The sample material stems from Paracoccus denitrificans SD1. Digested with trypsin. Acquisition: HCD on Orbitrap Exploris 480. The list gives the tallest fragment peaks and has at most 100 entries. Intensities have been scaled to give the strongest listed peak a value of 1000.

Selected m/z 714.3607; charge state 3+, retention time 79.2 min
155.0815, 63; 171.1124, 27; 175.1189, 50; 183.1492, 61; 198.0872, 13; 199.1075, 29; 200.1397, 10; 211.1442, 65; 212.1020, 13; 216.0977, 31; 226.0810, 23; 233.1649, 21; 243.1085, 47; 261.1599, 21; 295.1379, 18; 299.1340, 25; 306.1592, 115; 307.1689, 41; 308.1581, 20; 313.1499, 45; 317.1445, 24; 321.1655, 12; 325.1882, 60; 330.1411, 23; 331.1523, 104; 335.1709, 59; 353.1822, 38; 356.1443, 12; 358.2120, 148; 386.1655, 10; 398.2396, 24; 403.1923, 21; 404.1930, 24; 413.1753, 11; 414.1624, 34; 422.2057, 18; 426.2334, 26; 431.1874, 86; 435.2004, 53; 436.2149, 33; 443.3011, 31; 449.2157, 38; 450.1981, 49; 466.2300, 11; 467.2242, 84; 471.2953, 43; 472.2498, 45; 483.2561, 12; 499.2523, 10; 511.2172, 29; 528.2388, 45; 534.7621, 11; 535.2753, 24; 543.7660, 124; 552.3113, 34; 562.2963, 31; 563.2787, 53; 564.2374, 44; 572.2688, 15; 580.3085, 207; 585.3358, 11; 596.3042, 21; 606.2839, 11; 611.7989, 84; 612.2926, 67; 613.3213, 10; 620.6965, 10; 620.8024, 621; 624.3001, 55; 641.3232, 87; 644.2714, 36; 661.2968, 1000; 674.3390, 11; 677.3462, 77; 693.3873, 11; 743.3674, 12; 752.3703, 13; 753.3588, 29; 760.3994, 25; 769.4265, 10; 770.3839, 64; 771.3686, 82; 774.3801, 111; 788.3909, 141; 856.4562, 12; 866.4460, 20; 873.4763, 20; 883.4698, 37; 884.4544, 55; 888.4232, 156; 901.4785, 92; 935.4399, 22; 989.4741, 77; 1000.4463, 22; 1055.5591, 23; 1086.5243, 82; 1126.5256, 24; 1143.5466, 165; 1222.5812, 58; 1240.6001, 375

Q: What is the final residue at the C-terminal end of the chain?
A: Arginine (R)

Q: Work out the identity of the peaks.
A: y1 175.1189; y2 306.1592; y3 435.2004; y4 564.2374; y5 661.2968; y5++ 331.1523; y6 774.3801; y7 888.4232; y8 989.4741; y9 1086.5243; y9++ 543.7660; y10 1143.5466; y11 1240.6001; y11++ 620.8024; y12++ 677.3462; b3 317.1445; b4 431.1874; b5 528.2388; b6 641.3232; b7 788.3909; b8 901.4785; b10 1055.5591; y5-NH3 644.2714; y9-H2O++ 534.7621; y10-NH3 1126.5256; y11-H2O 1222.5812; y11-H2O++ 611.7989; y11-NH3++ 612.2926; b3-H2O 299.1340; b4-H2O 413.1753; b4-NH3 414.1624; b5-NH3 511.2172; b6-NH3 624.3001; b7-H2O 770.3839; b7-NH3 771.3686; b8-H2O 883.4698; b8-NH3 884.4544; a4 403.1923; a7 760.3994; a8 873.4763; internal PG 155.0815; internal PT-CO 171.1124; internal PI-CO 183.1492; internal SQ-H2O 198.0872; internal PT 199.1075; internal PI 211.1442; internal NP 212.1020; internal SQ 216.0977; internal IF-CO 233.1649; internal QN 243.1085; internal IF 261.1599; internal PTN-H2O 295.1379; internal PTN 313.1499; internal NPI 325.1882; internal SQN 330.1411; internal PGPT 353.1822; internal PEE 356.1443; internal PIF 358.2120; internal PTNI 426.2334; internal PGPTN 467.2242; internal PIFI 471.2953; internal PGPTNI 580.3085

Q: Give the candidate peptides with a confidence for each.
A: TSQNPIFIPGPTNIPEEMR - 99%